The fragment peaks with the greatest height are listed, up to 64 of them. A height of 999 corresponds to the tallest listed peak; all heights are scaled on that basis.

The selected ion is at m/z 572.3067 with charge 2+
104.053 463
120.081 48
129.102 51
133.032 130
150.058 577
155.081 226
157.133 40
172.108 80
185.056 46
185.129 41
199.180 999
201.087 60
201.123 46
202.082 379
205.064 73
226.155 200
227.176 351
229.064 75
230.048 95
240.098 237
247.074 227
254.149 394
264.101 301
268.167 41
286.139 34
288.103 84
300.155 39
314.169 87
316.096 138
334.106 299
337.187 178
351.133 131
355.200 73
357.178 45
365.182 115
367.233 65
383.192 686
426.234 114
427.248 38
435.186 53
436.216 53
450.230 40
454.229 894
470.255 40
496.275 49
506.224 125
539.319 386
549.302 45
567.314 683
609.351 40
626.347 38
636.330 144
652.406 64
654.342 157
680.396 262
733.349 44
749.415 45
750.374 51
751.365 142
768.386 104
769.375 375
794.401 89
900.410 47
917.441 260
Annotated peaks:
  150.058 y1
  264.101 y2
  351.133 y3
  917.441 y9
  227.176 b2
  680.396 b7
  247.074 y2-NH3
  334.106 y3-NH3
  900.410 y9-NH3
  199.180 a2
  652.406 a7
  254.149 internal PGV
  268.167 internal LPG
  286.139 internal GVE
  300.155 internal VEA
  314.169 internal EAL
  357.178 internal GVEA
  367.233 internal LPGV
  383.192 internal PGVE
  454.229 internal PGVEA
  567.314 internal PGVEAL
  104.053 immonium M
Interpretation: ILPGVEALSNM (confidence 0.99)
Calculated monoisotopic mass: 1142.6005 Da; Mass error: -1.5 ppm; Matched intensity: 60%; From protein: Phosphoglycerate kinase 2 (Pgk2, P09041); Protein positions: 407-417; Organism: Mus musculus

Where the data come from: Sample from Mus musculus. Experimental condition: material: testis; genotype: wild type; treatment: anti-DNALI1 immunoprecipitation; extract: anti-DNALI1 immunoprecipitate; method: Orbitrap Fusion HCD DDA. Protein cleavage by trypsin. Where isotope peaks gave a fragment's charge, it was converted to its singly charged m/z.